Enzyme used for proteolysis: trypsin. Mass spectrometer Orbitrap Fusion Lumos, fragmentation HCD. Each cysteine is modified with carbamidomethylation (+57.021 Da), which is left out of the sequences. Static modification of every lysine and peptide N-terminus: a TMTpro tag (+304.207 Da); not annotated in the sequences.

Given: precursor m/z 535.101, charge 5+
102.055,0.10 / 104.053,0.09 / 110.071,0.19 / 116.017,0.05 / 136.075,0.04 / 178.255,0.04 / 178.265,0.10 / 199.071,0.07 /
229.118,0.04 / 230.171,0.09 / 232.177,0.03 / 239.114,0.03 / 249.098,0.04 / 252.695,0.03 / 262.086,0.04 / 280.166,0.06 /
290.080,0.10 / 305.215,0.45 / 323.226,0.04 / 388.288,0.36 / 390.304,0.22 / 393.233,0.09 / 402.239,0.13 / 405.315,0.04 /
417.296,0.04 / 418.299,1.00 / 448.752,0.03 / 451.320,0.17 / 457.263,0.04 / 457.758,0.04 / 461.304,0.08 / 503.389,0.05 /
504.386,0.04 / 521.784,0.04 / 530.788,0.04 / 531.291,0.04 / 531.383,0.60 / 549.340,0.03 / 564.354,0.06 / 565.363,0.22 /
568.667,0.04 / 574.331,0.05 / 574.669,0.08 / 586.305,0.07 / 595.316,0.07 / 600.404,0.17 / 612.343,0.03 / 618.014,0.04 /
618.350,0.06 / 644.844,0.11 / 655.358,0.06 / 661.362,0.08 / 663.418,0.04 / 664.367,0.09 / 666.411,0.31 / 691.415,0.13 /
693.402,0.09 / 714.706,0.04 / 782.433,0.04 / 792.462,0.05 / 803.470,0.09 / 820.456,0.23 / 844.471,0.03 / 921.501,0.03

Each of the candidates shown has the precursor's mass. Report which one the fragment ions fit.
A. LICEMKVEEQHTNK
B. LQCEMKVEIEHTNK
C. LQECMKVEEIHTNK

Choice A, LICEMKVEEQHTNK. Matched b and y ions by option: 14 for A, 6 for B and 6 for C.

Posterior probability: 99%
Assignments:
  102.055 immonium E
  104.053 immonium M
  110.071 immonium H
  229.118 internal VE
  239.114 internal HT
  262.086 internal CE-CO
  290.080 internal CE
  305.215 tag ion
  390.304 a1
  393.233 y4-H2O²⁺
  402.239 y4²⁺
  418.299 b1
  451.320 y1
  457.263 y5-H2O²⁺
  457.758 y5-NH3²⁺
  503.389 a2
  521.784 y6-H2O²⁺
  530.788 y6²⁺
  531.291 y6²⁺ isotope
  531.383 b2
  564.354 internal MK
  565.363 y2
  574.331 y9³⁺
  574.669 y9³⁺ isotope
  586.305 y7-H2O²⁺
  595.316 y7²⁺
  618.014 y10³⁺
  618.350 y10³⁺ isotope
  644.844 y8²⁺
  663.418 a3
  666.411 y3
  691.415 b3
  792.462 a4
  803.470 y4
  820.456 b4